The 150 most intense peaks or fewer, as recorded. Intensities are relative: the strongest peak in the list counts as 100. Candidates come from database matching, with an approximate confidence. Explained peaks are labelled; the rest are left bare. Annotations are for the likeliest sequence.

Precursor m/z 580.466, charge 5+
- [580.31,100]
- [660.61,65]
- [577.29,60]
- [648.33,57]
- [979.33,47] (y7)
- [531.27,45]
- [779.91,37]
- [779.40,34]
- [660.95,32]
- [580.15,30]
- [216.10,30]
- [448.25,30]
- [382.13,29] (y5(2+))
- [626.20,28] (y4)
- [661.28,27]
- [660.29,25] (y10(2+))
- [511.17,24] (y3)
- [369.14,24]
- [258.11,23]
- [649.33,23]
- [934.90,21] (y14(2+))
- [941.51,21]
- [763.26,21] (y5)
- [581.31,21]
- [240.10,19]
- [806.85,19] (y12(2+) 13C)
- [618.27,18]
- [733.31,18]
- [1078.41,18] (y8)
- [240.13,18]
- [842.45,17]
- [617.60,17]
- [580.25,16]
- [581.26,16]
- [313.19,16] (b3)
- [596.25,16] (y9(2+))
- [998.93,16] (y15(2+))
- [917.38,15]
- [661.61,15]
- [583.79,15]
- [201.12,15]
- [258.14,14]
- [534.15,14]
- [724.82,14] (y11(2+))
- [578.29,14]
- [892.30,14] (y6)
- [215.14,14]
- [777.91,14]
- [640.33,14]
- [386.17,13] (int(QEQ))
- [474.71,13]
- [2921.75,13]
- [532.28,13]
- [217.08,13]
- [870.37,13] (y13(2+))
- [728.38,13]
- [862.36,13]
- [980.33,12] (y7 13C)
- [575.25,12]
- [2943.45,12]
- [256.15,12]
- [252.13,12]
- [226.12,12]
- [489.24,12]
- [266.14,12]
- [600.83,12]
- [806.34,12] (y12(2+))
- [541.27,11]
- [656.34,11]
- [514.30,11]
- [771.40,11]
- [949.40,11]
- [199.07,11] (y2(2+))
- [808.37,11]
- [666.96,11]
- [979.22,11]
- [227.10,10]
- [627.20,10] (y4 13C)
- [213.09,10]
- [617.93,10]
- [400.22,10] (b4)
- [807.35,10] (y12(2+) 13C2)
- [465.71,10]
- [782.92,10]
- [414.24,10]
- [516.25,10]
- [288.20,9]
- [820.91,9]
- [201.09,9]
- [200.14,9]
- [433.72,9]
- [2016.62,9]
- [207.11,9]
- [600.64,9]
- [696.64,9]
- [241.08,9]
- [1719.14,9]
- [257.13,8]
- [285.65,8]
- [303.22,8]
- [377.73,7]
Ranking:
#1 AIQSSTSQVQEQYEKLVSEHDNC(cys)R (prob. 85%)
Modified residues: cysteinylation on C23
Molecular formula: C117H188N36O46S2
Calculated mass: 2897.2920 Da
Intensity explained: 22%
Bonds covered: 16 of 23
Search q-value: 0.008
Order not shown by the fragments: A1-Q3, S5-V9, C23-R24

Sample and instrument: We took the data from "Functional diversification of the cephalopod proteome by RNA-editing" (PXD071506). The study covers Homo sapiens and Doryteuthis pealeii. Proteolytic enzyme: trypsin. Instrument used: Orbitrap Exploris 480. Fragmentation used: HCD.